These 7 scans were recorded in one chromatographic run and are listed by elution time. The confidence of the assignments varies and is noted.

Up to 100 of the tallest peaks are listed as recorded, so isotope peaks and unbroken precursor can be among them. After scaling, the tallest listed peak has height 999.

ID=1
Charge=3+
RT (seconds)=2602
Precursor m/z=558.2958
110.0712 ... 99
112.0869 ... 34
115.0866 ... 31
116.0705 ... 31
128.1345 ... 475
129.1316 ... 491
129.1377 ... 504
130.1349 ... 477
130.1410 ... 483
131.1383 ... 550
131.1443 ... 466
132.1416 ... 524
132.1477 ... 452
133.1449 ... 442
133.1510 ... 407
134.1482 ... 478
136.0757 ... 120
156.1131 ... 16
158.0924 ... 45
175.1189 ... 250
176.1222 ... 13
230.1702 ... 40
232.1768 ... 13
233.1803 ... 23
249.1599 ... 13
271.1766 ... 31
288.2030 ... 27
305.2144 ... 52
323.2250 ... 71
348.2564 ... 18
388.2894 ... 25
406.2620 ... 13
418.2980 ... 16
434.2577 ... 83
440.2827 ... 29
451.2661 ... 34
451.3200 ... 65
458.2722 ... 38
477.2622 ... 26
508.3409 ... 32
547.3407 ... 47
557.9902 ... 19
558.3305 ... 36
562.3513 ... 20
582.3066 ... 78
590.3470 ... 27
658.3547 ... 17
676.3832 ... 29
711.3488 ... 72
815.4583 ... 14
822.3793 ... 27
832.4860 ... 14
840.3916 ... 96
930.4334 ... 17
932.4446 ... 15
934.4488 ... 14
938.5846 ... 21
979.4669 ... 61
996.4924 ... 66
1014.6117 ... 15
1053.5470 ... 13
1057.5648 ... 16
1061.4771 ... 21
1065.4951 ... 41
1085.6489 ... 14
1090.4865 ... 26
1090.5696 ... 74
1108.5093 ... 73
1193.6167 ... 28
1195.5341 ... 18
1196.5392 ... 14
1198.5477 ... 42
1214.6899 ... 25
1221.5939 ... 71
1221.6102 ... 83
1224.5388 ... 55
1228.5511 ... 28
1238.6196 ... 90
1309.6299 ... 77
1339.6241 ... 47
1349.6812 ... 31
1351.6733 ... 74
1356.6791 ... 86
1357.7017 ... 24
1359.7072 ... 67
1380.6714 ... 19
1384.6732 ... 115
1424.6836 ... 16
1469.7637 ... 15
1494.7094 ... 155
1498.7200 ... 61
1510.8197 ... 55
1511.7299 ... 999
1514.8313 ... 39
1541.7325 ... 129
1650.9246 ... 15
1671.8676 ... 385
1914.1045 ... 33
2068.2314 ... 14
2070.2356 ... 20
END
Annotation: 175.1189: y1 +R | 288.2030: y2 +I | 451.2661: y3 +Y | 582.3066: y4 +M | 711.3488: y5 +E | 840.3916: y6 +E | 996.4924: y7 +R | 1238.6196: y9 +IE | 434.2577: b1 +[TMTpro]-E | 547.3407: b2 +I | 676.3832: b3 +E | 832.4860: b4 +R | 1090.5696: b6 +EE | 1221.6102: b7 +M | 1384.6732: b8 +Y | 158.0924: y1-NH3 | 271.1766: y2-NH3 | 822.3793: y6-H2O | 979.4669: y7-NH3 | 1108.5093: y8-NH3 | 1221.5939: y9-NH3 | 815.4583: b4-NH3 | 406.2620: a1 | 1193.6167: a7 | 1356.6791: a8 | 1671.8676: precursor | 112.0869: Imm-R-NH3 | 136.0757: Imm-Y | 305.2144: cleaved tag | 128.1345: reporter ion | 129.1316: reporter ion | 129.1377: reporter ion | 130.1349: reporter ion | 130.1410: reporter ion | 131.1383: reporter ion | 131.1443: reporter ion | 132.1416: reporter ion | 132.1477: reporter ion | 133.1449: reporter ion | 133.1510: reporter ion | 134.1482: reporter ion | 176.1222: y1 iso1
Suggested sequence: [TMTpro]-EIEREEMYIR via the M+1 peak (confidence 0.99)
PTMs: a TMTpro tag on the N-terminus

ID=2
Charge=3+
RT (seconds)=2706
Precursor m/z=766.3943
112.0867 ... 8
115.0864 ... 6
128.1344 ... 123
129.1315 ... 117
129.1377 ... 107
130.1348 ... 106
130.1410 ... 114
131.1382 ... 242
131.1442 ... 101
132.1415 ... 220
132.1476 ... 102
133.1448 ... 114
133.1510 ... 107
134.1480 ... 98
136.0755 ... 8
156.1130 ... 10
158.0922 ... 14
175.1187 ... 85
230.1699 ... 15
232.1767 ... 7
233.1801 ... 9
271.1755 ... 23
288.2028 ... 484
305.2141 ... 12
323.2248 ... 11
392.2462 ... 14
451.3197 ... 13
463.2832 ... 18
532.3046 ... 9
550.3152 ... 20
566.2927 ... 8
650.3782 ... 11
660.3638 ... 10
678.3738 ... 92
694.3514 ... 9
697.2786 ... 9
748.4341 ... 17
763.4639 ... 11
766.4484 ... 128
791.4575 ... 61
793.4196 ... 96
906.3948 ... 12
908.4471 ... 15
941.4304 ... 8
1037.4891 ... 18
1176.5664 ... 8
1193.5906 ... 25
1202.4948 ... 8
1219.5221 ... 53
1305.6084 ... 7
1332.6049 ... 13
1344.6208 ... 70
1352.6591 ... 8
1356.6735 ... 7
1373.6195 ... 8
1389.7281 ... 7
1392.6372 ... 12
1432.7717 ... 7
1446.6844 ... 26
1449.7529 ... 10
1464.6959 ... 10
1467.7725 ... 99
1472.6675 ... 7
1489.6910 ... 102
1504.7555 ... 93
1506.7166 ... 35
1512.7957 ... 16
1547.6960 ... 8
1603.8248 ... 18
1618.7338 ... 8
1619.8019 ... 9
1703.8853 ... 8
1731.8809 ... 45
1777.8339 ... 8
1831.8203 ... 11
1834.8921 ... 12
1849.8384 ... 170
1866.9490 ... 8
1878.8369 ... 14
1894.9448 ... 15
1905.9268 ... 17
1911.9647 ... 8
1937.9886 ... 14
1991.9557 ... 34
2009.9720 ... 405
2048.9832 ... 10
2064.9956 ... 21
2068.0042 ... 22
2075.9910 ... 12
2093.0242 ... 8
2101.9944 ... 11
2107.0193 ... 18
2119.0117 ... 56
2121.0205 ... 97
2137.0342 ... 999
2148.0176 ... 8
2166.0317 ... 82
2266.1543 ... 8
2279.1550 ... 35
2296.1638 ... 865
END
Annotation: 175.1187: y1 +R | 288.2028: y2 +L | 566.2927: y4 +YD | 694.3514: y5 +Q | 793.4196: y6 +V | 908.4471: y7 +D | 1037.4891: y8 +E | 1193.5906: y9 +R | 1506.7166: y12 +PSE | 1619.8019: y13 +I | 1834.8921: y15 +SQ | 1905.9268: y16 +A | 392.2462: b1 +[TMTpro]-S | 463.2832: b2 +A | 550.3152: b3 +S | 678.3738: b4 +Q | 791.4575: b5 +I | 1389.7281: b10 | 1504.7555: b11 +D | 1603.8248: b12 +V | 1731.8809: b13 +Q | 1894.9448: b14 +Y | 2009.9720: b15 +D | 158.0922: y1-NH3 | 271.1755: y2-NH3 | 1176.5664: y9-NH3 | 1305.6084: y10-NH3 | 1392.6372: y11-NH3 | 1489.6910: y12-NH3 | 532.3046: b3-H2O | 660.3638: b4-H2O | 1991.9557: b15-H2O | 650.3782: a4 | 763.4639: a5 | 1703.8853: a13 | 1866.9490: a14 | 112.0867: Imm-R-NH3 | 136.0755: Imm-Y | 305.2141: cleaved tag | 128.1344: reporter ion | 129.1315: reporter ion | 129.1377: reporter ion | 130.1348: reporter ion | 130.1410: reporter ion | 131.1382: reporter ion | 131.1442: reporter ion | 132.1415: reporter ion | 132.1476: reporter ion | 133.1448: reporter ion | 133.1510: reporter ion | 134.1480: reporter ion
Suggested sequence: [TMTpro]-SASQIPSEREDVQYDLR (confidence 0.99)
PTMs: a TMTpro tag on the N-terminus
Precursor mass error: -0.4 ppm

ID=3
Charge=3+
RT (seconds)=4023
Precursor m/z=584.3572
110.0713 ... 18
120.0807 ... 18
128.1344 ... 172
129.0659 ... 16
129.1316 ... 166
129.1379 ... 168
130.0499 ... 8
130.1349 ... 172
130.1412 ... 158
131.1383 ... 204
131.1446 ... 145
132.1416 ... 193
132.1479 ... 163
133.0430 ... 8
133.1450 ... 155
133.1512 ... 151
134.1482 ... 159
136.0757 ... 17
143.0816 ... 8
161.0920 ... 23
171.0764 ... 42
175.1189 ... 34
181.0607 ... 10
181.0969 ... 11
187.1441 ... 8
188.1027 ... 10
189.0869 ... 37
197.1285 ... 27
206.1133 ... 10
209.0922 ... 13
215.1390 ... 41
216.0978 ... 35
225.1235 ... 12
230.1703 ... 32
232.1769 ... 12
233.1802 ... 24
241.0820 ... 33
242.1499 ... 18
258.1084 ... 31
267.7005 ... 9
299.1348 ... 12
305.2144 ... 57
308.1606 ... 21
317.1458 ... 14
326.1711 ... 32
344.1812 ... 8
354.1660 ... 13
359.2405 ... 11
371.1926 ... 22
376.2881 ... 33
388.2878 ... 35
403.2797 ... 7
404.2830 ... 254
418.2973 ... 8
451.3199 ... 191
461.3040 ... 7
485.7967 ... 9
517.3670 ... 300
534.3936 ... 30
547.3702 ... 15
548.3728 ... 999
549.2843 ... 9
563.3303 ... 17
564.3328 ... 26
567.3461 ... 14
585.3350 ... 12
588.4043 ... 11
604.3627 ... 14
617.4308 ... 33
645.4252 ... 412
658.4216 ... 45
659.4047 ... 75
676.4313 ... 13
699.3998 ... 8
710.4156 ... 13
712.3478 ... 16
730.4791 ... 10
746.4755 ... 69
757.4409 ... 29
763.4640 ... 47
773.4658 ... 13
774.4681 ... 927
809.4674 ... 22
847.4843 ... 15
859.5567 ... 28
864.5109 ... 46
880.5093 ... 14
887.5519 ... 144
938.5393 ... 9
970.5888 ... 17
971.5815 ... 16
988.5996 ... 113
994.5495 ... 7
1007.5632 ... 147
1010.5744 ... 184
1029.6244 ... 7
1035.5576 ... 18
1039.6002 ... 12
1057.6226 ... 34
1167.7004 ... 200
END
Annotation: 451.3199: y1 +K[TMTpro] | 548.3728: y2 +P | 676.4313: y3 +Q | 763.4640: y4 +S | 864.5109: y5 +T | 404.2830: b1 +[TMTpro]-V | 517.3670: b2 +L | 645.4252: b3 +Q | 774.4681: b4 +E | 887.5519: b5 +I | 988.5996: b6 +T | 658.4216: y3-H2O | 659.4047: y3-NH3 | 847.4843: y5-NH3 | 757.4409: b4-NH3 | 970.5888: b6-H2O | 1057.6226: b7-H2O | 376.2881: a1 | 617.4308: a3 | 746.4755: a4 | 859.5567: a5 | 161.0920: int TS-CO | 171.0764: int TS-H2O | 187.1441: int IT-CO | 188.1027: int SQ-CO | 189.0869: int TS | 197.1285: int IT-H2O | 215.1390: int IT | 216.0978: int SQ | 242.1499: int LQ | 258.1084: int QE | 299.1348: int TSQ-H2O | 317.1458: int TSQ | 326.1711: int EIT-H2O | 344.1812: int EIT | 371.1926: int LQE | 305.2144: cleaved tag | 128.1344: reporter ion | 129.1316: reporter ion | 129.1379: reporter ion | 130.1349: reporter ion | 130.1412: reporter ion | 131.1383: reporter ion | 131.1446: reporter ion | 132.1416: reporter ion | 132.1479: reporter ion | 133.1450: reporter ion | 133.1512: reporter ion | 134.1482: reporter ion
Suggested sequence: [TMTpro]-VLQEITSQPK[TMTpro] (confidence 0.99)
PTMs: a TMTpro tag on the N-terminus and a TMTpro tag on K10
Precursor mass error: +0.7 ppm

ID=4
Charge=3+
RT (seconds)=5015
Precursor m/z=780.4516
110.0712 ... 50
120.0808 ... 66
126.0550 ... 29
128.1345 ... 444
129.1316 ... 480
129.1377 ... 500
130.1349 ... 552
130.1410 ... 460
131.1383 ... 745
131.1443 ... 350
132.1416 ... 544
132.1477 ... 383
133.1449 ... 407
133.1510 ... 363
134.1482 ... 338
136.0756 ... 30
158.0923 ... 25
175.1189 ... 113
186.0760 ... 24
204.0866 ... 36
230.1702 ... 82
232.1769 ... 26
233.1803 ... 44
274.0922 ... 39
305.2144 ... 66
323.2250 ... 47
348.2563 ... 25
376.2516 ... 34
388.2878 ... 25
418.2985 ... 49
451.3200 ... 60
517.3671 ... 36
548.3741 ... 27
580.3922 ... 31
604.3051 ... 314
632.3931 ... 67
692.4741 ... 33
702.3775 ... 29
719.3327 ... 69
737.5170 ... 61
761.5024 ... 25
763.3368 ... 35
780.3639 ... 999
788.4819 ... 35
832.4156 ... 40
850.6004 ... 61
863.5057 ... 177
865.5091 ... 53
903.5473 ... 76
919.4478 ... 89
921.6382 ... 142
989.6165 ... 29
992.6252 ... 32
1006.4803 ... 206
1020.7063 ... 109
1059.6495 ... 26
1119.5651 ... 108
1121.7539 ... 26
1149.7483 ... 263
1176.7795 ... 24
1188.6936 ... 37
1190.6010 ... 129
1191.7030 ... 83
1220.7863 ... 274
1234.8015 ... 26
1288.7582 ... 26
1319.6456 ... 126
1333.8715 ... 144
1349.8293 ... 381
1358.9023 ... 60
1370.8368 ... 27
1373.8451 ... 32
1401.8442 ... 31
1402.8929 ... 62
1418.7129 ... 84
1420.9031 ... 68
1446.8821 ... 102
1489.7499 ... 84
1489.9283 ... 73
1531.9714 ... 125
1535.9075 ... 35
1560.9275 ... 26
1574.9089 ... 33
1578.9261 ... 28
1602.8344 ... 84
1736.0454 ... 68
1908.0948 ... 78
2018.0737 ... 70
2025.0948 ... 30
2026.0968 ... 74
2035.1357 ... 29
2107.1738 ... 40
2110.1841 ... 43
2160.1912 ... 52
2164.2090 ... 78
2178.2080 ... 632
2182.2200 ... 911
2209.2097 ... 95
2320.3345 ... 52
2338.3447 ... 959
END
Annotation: 175.1189: y1 +R | 604.3051: y6 | 719.3327: y7 +D | 832.4156: y8 +L | 919.4478: y9 +S | 1006.4803: y10 +S | 1119.5651: y11 +L | 1190.6010: y12 +A | 1319.6456: y13 +E | 1418.7129: y14 +V | 1489.7499: y15 +A | 1602.8344: y16 +L | 737.5170: b1 +[TMTpro]-K[TMTpro] | 850.6004: b2 +L | 921.6382: b3 +A | 1020.7063: b4 +V | 1149.7483: b5 +E | 1220.7863: b6 +A | 1333.8715: b7 +L | 1420.9031: b8 +S | 1736.0454: b11 +SLD | 1908.0948: b13 +GD | 158.0923: y1-NH3 | 1402.8929: b8-H2O | 1489.9283: b9-H2O | 1121.7539: a5 | 305.2144: cleaved tag | 128.1345: reporter ion | 129.1316: reporter ion | 129.1377: reporter ion | 130.1349: reporter ion | 130.1410: reporter ion | 131.1383: reporter ion | 131.1443: reporter ion | 132.1416: reporter ion | 132.1477: reporter ion | 133.1449: reporter ion | 133.1510: reporter ion | 134.1482: reporter ion
Suggested sequence: [TMTpro]-K[TMTpro]LAVEALSSLDGDLSGR (confidence 0.99)
PTMs: a TMTpro tag on the N-terminus and a TMTpro tag on K1
Precursor mass error: -1.0 ppm

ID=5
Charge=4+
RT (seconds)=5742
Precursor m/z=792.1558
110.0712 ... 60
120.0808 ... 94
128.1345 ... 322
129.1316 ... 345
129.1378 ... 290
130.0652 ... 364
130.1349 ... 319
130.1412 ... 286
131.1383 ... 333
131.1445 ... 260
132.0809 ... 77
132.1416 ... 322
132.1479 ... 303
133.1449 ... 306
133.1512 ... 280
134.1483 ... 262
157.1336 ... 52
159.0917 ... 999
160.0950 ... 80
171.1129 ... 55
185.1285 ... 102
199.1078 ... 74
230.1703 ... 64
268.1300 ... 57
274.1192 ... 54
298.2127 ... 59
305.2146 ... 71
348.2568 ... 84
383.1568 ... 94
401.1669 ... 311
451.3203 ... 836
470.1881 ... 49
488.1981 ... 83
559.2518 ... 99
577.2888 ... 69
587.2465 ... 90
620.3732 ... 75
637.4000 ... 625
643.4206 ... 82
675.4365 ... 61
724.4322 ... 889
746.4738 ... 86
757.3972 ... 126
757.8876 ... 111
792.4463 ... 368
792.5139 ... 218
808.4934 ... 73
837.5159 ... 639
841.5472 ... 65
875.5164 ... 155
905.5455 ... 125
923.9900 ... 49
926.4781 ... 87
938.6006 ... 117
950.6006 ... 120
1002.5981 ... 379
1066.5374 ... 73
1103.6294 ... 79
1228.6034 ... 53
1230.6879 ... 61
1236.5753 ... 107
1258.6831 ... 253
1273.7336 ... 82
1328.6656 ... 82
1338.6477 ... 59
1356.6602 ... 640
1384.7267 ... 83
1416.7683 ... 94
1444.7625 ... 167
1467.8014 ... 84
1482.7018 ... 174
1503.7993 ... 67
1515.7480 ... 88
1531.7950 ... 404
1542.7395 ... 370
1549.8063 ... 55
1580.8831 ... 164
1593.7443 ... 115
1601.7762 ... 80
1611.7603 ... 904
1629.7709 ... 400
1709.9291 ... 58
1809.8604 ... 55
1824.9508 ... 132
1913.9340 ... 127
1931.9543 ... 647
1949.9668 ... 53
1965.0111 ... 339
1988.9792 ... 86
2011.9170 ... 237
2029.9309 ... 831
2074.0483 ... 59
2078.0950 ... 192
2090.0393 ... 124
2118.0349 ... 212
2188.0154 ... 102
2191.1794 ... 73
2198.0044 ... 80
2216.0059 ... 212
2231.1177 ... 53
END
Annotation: 451.3203: y1 +K[TMTpro] | 637.4000: y2 +W | 724.4322: y3 +S | 837.5159: y4 +L | 950.6006: y5 +I | 926.4781: b5 | 1228.6034: b9 | 1356.6602: b10 +Q | 1542.7395: b11 +W | 1629.7709: b12 +S | 2029.9309: b16 | 2216.0059: b17 +W | 620.3732: y2-NH3 | 643.4206: b3-H3PO4 | 1066.5374: b7-H2O | 577.2888: b8-H2O(2+) | 1258.6831: b10-H3PO4 | 1338.6477: b10-H2O | 1444.7625: b11-H3PO4 | 1531.7950: b12-H3PO4 | 1611.7603: b12-H2O | 1809.8604: b14-H2O | 1931.9543: b16-H3PO4 | 2011.9170: b16-H2O | 2118.0349: b17-H3PO4 | 2198.0044: b17-H2O | 2231.1177: b18-H3PO4 | 1328.6656: a10 | 1601.7762: a12 | 2188.0154: a17 | 171.1129: int PT-CO | 199.1078: int PT | 274.1192: int WS | 401.1669: int PTSD | 587.2465: int PTSDW | 159.0917: Imm-W | 305.2146: cleaved tag | 128.1345: reporter ion | 129.1316: reporter ion | 129.1378: reporter ion | 130.1349: reporter ion | 130.1412: reporter ion | 131.1383: reporter ion | 131.1445: reporter ion | 132.1416: reporter ion | 132.1479: reporter ion | 133.1449: reporter ion | 133.1512: reporter ion | 134.1483: reporter ion | 160.0950: Imm-W iso1
Suggested sequence: [TMTpro]-RLS[Phospho]NASASGQWSPTSDWILSWK[TMTpro] (confidence 0.45); alternatively [TMTpro]-RLSNAS[Phospho]ASGQWSPTSDWILSWK[TMTpro] (confidence 0.35); alternatively [TMTpro]-RLSNASAS[Phospho]GQWSPTSDWILSWK[TMTpro] (confidence 0.05); alternatively something unlisted (confidence 0.15)
Too few site-determining ions to place the modification firmly.

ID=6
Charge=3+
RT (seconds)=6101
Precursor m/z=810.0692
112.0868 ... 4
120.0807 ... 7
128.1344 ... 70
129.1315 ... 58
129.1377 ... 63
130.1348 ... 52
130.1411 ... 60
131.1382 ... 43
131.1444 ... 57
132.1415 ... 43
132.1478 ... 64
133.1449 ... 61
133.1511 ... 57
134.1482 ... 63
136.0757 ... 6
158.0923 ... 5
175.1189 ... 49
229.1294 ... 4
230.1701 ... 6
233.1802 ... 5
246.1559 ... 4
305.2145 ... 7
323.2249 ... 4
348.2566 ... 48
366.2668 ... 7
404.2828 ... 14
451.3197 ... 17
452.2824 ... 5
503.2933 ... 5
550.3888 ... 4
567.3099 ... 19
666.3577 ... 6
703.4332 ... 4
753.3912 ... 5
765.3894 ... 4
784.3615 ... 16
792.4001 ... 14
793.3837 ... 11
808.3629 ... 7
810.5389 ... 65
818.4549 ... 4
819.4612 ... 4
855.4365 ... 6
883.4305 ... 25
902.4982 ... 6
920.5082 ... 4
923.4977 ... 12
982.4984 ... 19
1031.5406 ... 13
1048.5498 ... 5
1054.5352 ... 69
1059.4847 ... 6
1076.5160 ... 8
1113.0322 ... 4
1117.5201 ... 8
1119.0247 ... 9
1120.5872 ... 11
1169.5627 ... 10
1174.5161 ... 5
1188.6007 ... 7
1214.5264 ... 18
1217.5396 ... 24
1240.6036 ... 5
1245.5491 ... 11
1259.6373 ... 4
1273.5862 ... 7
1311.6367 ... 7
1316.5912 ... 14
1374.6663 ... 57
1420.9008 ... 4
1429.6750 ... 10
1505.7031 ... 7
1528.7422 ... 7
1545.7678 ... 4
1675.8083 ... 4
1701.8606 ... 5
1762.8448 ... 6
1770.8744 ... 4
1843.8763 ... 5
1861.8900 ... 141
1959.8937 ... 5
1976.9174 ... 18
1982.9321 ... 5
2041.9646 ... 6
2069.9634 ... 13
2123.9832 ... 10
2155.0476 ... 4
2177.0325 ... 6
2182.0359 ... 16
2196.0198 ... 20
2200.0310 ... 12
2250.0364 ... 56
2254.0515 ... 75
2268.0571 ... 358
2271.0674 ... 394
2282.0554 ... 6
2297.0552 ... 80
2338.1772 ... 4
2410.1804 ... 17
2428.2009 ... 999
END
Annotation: 175.1189: y1 +R | 246.1559: y2 +A | 503.2933: y5 +GSL | 666.3577: y6 +Y | 753.3912: y7 +S | 923.4977: y9 +LG | 1054.5352: y10 +M | 1545.7678: y15 | 1701.8606: y17 +GV | 1861.8900: y18 +C[Carbamidomethyl] | 1976.9174: y19 +D | 452.2824: b1 +[TMTpro]-F | 567.3099: b2 +D | 784.3615: b4 +C[Carbamidomethyl]G | 883.4305: b5 +V | 982.4984: b6 +V | 1374.6663: b10 | 1505.7031: b11 +M | 1675.8083: b13 +LG | 1762.8448: b14 +S | 1982.9321: b16 +YG | 2069.9634: b17 +S | 158.0923: y1-NH3 | 229.1294: y2-NH3 | 792.4001: y8-H2O | 793.3837: y8-NH3 | 1174.5161: y11-NH3 | 1245.5491: y12-NH3 | 1316.5912: y13-NH3 | 1429.6750: y14-NH3 | 1528.7422: y15-NH3 | 1843.8763: y18-H2O | 1959.8937: y19-NH3 | 855.4365: a5 | 2041.9646: a17 | 2428.2009: precursor | 112.0868: Imm-R-NH3 | 120.0807: Imm-F | 136.0757: Imm-Y | 305.2145: cleaved tag | 128.1344: reporter ion | 129.1315: reporter ion | 129.1377: reporter ion | 130.1348: reporter ion | 130.1411: reporter ion | 131.1382: reporter ion | 131.1444: reporter ion | 132.1415: reporter ion | 132.1478: reporter ion | 133.1449: reporter ion | 133.1511: reporter ion | 134.1482: reporter ion
Suggested sequence: [TMTpro]-FDC[Carbamidomethyl]GVVIAADMLGSYGSLAR, carrying a sodium ion in place of a proton (+21.982 Da) at an undetermined site (confidence 0.40); alternatively something unlisted (confidence 0.60)

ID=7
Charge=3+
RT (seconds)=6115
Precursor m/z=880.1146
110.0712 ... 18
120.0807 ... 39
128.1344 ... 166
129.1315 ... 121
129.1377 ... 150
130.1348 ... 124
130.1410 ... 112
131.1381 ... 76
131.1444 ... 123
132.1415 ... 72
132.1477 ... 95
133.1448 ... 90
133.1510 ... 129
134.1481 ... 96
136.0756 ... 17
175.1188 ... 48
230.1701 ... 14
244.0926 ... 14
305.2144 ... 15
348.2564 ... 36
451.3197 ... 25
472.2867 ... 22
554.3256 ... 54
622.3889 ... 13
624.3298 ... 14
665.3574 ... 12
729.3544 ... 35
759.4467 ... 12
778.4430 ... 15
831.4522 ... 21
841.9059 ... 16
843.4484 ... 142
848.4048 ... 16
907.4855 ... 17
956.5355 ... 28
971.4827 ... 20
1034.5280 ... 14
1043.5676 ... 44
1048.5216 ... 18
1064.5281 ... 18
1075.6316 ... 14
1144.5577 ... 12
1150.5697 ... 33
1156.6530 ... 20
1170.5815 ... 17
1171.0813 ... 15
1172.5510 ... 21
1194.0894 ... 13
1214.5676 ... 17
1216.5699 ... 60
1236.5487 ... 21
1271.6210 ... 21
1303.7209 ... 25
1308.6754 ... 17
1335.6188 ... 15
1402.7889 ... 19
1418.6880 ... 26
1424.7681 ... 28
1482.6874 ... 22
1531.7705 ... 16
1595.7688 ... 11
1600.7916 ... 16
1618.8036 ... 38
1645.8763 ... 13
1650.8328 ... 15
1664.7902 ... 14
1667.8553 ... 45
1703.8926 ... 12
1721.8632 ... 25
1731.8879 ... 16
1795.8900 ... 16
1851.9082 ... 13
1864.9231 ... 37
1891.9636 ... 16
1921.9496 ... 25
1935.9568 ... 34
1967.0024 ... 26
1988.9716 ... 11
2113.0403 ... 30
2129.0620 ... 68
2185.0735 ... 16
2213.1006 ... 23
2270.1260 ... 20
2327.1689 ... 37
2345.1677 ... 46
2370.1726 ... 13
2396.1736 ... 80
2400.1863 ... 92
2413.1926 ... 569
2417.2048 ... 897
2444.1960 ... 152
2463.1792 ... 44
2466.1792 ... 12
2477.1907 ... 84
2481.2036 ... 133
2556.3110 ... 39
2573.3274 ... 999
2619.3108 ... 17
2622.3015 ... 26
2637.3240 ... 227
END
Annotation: 175.1188: y1 +R | 843.4484: y7 | 956.5355: y8 +L | 1043.5676: y9 +S | 1156.6530: y10 +L | 1303.7209: y11 +F | 1402.7889: y12 +V | 1667.8553: y14 +NE[Cation:Na] | 1967.0024: y17 +GIE | 729.3544: b4 | 971.4827: b6 +IE | 1236.5487: b8 +NE[Cation:Na] | 1335.6188: b9 +V | 1482.6874: b10 +F | 1595.7688: b11 +L | 1795.8900: b13 +SL | 1650.8328: y14-NH3 | 1891.9636: y16-H2O | 2113.0403: y18-NH3 | 2213.1006: y19-CH4SO | 665.3574: b4-CH4SO | 778.4430: b5-CH4SO | 907.4855: b6-CH4SO | 1172.5510: b8-CH4SO | 1271.6210: b9-CH4SO | 1418.6880: b10-CH4SO | 1531.7705: b11-CH4SO | 1618.8036: b12-CH4SO | 1664.7902: b12-H2O | 1731.8879: b13-CH4SO | 1988.9716: b15-CH4SO | 120.0807: Imm-F | 136.0756: Imm-Y | 305.2144: cleaved tag | 128.1344: reporter ion | 129.1315: reporter ion | 129.1377: reporter ion | 130.1348: reporter ion | 130.1410: reporter ion | 131.1381: reporter ion | 131.1444: reporter ion | 132.1415: reporter ion | 132.1477: reporter ion | 133.1448: reporter ion | 133.1510: reporter ion | 134.1481: reporter ion
Suggested sequence: [TMTpro]-GM[Oxidation]YGIENEVFLSLPC[Carbamidomethyl]ILNAR, carrying a sodium ion in place of a proton (+21.982 Da) at an undetermined site (confidence 0.40); alternatively something unlisted (confidence 0.60)

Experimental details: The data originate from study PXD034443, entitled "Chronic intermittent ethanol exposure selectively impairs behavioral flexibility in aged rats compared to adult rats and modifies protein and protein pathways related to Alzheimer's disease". The sample was taken from Rattus norvegicus. Conditions of this sample: material: hippocampus; time: aged (70 weeks old at start); tmt mix: ethanol gavage and water gavage rats; fraction: 10. Digestion protease: trypsin. Data acquired on Q Exactive HF.